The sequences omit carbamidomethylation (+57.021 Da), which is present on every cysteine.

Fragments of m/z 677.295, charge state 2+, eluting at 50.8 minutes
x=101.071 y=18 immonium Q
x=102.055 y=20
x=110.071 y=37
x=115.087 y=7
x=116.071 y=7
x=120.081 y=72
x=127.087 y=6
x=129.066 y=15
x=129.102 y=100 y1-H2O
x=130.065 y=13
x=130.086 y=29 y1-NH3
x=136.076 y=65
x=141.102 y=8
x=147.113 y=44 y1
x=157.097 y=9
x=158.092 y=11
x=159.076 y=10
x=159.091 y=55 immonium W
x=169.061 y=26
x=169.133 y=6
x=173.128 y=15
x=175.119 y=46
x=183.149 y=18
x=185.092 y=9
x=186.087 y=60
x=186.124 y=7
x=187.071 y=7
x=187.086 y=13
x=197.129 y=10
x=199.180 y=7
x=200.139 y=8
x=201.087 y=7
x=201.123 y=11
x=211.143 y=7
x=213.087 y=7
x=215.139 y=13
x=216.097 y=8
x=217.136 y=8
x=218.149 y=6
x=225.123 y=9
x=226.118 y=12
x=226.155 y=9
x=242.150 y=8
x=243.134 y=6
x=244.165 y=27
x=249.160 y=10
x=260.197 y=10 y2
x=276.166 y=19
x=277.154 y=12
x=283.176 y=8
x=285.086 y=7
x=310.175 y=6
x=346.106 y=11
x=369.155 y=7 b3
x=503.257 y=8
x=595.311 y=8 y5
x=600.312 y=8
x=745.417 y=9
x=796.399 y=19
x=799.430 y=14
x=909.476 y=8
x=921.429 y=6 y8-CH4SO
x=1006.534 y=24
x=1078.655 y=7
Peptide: (pyro)-QAWDQM(ox)M(ox)STLK
Assignment confidence: 0.90
Alternatives: none
PTMs: cyclisation to pyroglutamate on the N-terminus, oxidation on M6 and oxidation on M7
Formula: C57H88N14O20S2
Monoisotopic mass: 1352.5741 Da
Share of listed intensity explained: 25%
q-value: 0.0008
Protein: Myb-binding protein 1A (Mybbp1a, Q7TPV4)
Position in protein: 569-579
Organism: Mus musculus
Precursor neutral mass: 1352.575 Da
Order not shown by the fragments: Q1-W3, D4-M6, M7-T9

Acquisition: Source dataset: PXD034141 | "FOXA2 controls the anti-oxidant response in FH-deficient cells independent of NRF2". The origin of the sample is Mus musculus. Experimental condition: strain: Fh1-/- clone 1 cell line; material: cells; genotype: Fh1 knockout; time: 48 hours culture; extract: RIME immunoprecipitation, on-bead tryptic digest. The digestion used trypsin. The instrument was Q Exactive HF, and the fragmentation method was HCD.